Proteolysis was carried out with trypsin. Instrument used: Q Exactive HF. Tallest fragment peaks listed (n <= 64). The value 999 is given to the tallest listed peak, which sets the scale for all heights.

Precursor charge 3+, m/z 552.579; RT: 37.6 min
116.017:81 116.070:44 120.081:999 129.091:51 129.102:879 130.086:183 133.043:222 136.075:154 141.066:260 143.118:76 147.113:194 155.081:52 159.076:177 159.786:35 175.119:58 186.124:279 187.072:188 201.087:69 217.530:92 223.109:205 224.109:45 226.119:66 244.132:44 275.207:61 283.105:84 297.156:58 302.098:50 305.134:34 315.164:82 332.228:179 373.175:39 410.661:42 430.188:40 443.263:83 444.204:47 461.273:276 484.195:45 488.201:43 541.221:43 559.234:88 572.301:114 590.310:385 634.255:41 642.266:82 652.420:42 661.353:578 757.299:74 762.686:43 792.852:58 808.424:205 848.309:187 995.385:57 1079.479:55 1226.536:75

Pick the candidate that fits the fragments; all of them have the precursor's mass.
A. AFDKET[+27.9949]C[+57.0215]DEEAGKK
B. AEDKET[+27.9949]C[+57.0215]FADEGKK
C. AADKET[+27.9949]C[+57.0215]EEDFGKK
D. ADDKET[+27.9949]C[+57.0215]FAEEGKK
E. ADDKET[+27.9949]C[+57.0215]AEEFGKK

Choose D, ADDKET[+27.9949]C[+57.0215]FAEEGKK. For the b and y ions, the match counts are 6 for A, 7 for B, 4 for C, 15 for D and 11 for E.

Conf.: highly likely, 90%
Peak assignments:
ion	m/z
F immonium	120.081
y1-H2O	129.102
y1-NH3	130.086
C(cam) immonium	133.043
y1	147.113
a2	159.076
int. GK	186.124
b2	187.072
int. AE	201.087
y2	275.207
int. EGK-H2O	297.156
b3	302.098
int. EGK	315.164
y3	332.228
int. DKE	373.175
b4	430.188
y4-H2O	443.263
y4	461.273
int. DDKE	488.201
b5-H2O	541.221
b5	559.234
y5-H2O	572.301
y5	590.310
y6	661.353
y13++	792.852
y7	808.424
b7	848.309
b8	995.385
y9-H2O	1079.479
y10	1226.536